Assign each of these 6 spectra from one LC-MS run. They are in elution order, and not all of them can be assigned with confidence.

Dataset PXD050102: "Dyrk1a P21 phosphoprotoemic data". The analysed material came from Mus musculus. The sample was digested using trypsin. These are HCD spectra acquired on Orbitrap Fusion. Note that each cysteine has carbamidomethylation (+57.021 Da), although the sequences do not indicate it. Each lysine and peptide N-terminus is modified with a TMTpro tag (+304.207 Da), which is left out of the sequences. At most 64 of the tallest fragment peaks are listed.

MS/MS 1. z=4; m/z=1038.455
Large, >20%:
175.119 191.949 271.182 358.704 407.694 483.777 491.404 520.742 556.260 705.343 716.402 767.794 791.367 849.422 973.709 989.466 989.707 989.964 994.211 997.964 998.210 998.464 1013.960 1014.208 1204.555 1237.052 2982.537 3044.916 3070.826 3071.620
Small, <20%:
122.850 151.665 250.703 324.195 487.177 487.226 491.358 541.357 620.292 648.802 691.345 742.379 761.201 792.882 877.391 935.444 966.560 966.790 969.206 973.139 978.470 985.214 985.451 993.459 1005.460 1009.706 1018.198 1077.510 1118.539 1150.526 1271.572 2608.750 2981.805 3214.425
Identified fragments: 175.12: y1 | 541.36: y4 | 271.18: y4^2+ | 324.20: b3^2+ | 407.69: b4^2+ | 520.74: b6^2+ | 556.26: b7^2+ | 620.29: b9^2+ | 648.80: b10^2+ | 705.34: b11^2+ | 791.37: b13^2+ | 877.39: b15^2+ | 483.78: y9-H3PO4^2+ | 792.88: y16-H3PO4^2+ | 849.42: y17-H3PO4^2+ | 935.44: y19-H3PO4^2+ | 716.40: b4-H3PO4 | 358.70: b4-H3PO4^2+ | 1150.53: b8-H2O | 742.38: b13-H3PO4^2+ | 1013.96: p-H3PO4^4+ | 1014.21: p-H3PO4^4+ iso1
Proposed sequence: ARDS[+79.9663]PEAGAGLGN[+0.9840]GDM[+15.9949]GPEGDLGATGGCDGELGS[+79.9663]PLRR
Match probability: 0.90
Other possibilities: none

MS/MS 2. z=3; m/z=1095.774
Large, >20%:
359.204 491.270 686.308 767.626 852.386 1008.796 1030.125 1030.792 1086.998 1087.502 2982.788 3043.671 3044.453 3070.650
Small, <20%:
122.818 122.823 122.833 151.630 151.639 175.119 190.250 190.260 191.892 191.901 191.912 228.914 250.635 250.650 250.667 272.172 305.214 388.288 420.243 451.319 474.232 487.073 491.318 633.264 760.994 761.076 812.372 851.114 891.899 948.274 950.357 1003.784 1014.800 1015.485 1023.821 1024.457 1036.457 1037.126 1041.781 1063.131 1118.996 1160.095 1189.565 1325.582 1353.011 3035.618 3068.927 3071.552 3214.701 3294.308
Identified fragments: 175.12: y1 | 272.17: y2 | 359.20: y3 | 474.23: y4 | 686.31: y6 | 950.36: y8 | 420.24: b1 | 812.37: b4 | 1189.57: b7 | 852.39: y8-H3PO4 | 1119.00: b16-H3PO4^2+ | 305.21: whole tag
Proposed sequence: DNYDTIYTGCDM[+15.9949]DRLT[+79.9663]PS[+79.9663]PN[+0.9840]DSPR picked at isotope +1
Match probability: 0.85
Other possibilities: none

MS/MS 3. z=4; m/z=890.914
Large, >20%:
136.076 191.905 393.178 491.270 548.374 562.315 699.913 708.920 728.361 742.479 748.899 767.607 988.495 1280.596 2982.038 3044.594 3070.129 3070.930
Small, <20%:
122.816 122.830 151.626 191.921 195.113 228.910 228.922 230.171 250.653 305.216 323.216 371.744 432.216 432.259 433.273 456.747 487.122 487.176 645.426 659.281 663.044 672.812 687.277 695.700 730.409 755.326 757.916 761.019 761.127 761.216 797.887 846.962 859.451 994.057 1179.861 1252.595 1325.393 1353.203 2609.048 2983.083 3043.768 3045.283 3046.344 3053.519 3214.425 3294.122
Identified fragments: 548.37: y2 | 645.43: y3 | 323.22: y3^2+ | 742.48: y4 | 371.74: y4^2+ | 797.89: y11^2+ | 761.02: y17^3+ | 433.27: b1 | 562.32: b2 | 730.41: b4 | 859.45: b5 | 988.50: b6 | 1280.60: b8 | 748.90: y11-H3PO4^2+ | 846.96: y13-H3PO4^2+ | 1252.60: a8 | 687.28: int. PPES[+79.9663]PV | 136.08: Imm-Y | 305.22: whole tag
Proposed sequence: QEPAEEYEPPES[+79.9663]PVPPARS[+79.9663]PS[+79.9663]PPPK
Match probability: 0.85
Other possibilities: none

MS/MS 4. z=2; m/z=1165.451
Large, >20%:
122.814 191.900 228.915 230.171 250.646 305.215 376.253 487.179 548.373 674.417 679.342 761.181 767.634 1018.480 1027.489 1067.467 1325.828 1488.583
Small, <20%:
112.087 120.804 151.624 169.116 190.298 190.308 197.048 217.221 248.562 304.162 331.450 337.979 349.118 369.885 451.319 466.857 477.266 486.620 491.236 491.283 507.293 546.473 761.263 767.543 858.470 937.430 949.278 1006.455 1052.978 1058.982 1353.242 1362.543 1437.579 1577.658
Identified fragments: 451.32: y1 | 548.37: y2 | 376.25: b1 | 507.29: b2 | 679.34: b4 | 937.43: b6 | 674.42: y4-H3PO4 | 1006.46: b7-H3PO4 | 305.22: whole tag
Proposed sequence: AMGDEES[+79.9663]GDS[+79.9663]DGS[+79.9663]PK
Match probability: 0.90
Other possibilities: none

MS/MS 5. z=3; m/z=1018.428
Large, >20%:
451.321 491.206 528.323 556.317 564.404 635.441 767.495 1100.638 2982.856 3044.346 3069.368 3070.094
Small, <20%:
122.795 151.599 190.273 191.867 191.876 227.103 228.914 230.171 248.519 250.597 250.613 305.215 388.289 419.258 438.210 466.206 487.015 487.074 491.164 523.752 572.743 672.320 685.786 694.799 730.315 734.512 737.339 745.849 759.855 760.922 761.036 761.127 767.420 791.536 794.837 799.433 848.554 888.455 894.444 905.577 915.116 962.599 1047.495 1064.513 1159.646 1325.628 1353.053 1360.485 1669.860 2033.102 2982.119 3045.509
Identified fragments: 451.32: y1 | 564.40: y2 | 635.44: y3 | 734.51: y4 | 791.54: y5 | 848.55: y6 | 905.58: y7 | 962.60: y8 | 419.26: b1 | 556.32: b2 | 894.44: b6-H3PO4 | 694.80: b10-H3PO4^2+ | 730.32: b11-H3PO4^2+ | 794.84: b12-H3PO4^2+ | 528.32: a2 | 305.22: whole tag
Proposed sequence: NHPGS[+79.9663]DTS[+79.9663]PEAEAS[+79.9663]S[+79.9663]GGGGVALK
Match probability: 0.65
Other possibilities: NHPGSDT[+79.9663]S[+79.9663]PEAEAS[+79.9663]S[+79.9663]GGGGVALK (prob. 0.20); NHPGS[+79.9663]DT[+79.9663]SPEAEAS[+79.9663]S[+79.9663]GGGGVALK (prob. 0.10)

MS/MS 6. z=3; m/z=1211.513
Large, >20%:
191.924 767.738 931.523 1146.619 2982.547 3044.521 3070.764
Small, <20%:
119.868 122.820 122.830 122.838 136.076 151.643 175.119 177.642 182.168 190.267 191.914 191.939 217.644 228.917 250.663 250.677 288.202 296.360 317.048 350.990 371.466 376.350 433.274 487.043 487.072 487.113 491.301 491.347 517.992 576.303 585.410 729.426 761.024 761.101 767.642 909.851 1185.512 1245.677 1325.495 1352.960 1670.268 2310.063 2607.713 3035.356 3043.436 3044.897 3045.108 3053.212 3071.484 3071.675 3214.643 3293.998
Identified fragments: 175.12: y1 | 288.20: y2 | 585.41: y5 | 931.52: y9 | 1146.62: y11 | 1245.68: y12 | 433.27: b1 | 1185.51: b7 | 729.43: b4-H3PO4
Proposed sequence: QNS[+79.9663]LNDECCQS[+79.9663]DLEDNVSQGSSDALLLR picked at isotope +1
Match probability: 0.65
Other possibilities: QNS[+79.9663]LNDECCQS[+79.9663]DLEDN[+0.9840]VSQGSSDALLLR (prob. 0.10); QNS[+79.9663]LNDECCQ[+0.9840]S[+79.9663]DLEDNVSQGSSDALLLR (prob. 0.10)